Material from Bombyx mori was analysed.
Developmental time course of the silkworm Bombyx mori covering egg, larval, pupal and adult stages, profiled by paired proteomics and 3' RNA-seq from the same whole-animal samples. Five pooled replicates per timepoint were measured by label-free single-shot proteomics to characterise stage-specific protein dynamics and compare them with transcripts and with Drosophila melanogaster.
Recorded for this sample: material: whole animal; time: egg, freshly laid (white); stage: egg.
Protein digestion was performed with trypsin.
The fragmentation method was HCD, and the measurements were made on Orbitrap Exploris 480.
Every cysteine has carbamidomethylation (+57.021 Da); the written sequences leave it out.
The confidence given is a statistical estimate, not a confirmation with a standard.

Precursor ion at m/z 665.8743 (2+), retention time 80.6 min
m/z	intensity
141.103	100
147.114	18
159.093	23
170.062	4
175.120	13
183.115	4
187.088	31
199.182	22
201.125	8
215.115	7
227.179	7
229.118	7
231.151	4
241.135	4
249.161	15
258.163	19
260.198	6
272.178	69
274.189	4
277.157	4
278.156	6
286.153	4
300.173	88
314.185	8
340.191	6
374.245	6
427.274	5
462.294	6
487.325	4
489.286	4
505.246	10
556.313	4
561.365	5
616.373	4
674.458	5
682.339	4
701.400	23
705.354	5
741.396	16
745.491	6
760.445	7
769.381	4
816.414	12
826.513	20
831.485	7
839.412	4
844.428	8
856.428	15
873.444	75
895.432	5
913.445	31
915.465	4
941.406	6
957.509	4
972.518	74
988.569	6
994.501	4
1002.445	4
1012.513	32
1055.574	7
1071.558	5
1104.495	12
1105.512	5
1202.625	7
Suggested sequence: KFNDPIEINLK
P(correct): 99%
Monoisotopic mass: 1329.7293 Da; Error: +3.6 ppm; Intensity explained: 22%; Order taken from the database: K1-F2, N3-D4, P5-I6
Explained peaks:
- 147.11: y1
- 258.16: b2-H2O
- 260.20: y2
- 300.17: y5-NH3++
- 340.19: int(PIE)
- 374.25: y3
- 487.33: y4
- 505.25: b4
- 616.37: y5
- 826.51: y7
- 844.43: b7
- 957.51: b8
- 1055.57: y9
- 1071.56: b9